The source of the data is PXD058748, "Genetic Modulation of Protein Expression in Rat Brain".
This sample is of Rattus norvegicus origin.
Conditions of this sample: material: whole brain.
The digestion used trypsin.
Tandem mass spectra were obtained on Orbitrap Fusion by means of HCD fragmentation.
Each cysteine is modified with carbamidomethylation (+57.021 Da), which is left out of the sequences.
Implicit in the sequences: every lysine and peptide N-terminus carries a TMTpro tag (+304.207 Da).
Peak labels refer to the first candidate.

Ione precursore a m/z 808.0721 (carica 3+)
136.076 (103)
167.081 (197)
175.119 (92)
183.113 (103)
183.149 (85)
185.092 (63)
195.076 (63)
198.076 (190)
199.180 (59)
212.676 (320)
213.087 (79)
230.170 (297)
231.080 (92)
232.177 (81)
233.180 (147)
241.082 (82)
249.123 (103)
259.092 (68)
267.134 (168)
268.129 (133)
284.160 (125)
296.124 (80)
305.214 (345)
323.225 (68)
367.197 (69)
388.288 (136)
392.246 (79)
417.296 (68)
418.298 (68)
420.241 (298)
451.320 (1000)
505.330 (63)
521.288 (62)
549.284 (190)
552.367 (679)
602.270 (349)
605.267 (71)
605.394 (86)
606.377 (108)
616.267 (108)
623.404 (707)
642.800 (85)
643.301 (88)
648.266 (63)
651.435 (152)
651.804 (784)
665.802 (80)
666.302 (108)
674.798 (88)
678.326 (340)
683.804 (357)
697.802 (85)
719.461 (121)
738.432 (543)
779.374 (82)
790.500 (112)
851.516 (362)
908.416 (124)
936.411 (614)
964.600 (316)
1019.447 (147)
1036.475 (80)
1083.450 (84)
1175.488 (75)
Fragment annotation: 241.082: EE-H2O internal, 259.092: EE internal, 305.214: tag ion, 392.246: a1+, 420.241: b1+, 451.320: y1+, 521.288: a2+, 549.284: b2+, 552.367: y2+, 605.394: y3-H2O+, 606.377: y3-NH3+, 623.404: y3+, 678.326: b3+, 738.432: y4+, 851.516: y5+, 908.416: a5+, 936.411: b5+, 964.600: y6+, 1019.447: b6-CH4SO+, 1083.450: b6+
Rank 1: DEEEEM[+15.9949]M[+15.9949]EVLLDATK (90%)
Modified residues: oxidation on M6 and oxidation on M7
Chemical formula: C89[13C]14H170N18[15N]4O39S2
Calculated monoisotopic mass: 2421.1788 Da
Explained intensity: 51%
Cleavages seen: 11 of 14
Protein: Tenascin-R (Tnr, Q05546)
Location: 811-825
Species: Rattus norvegicus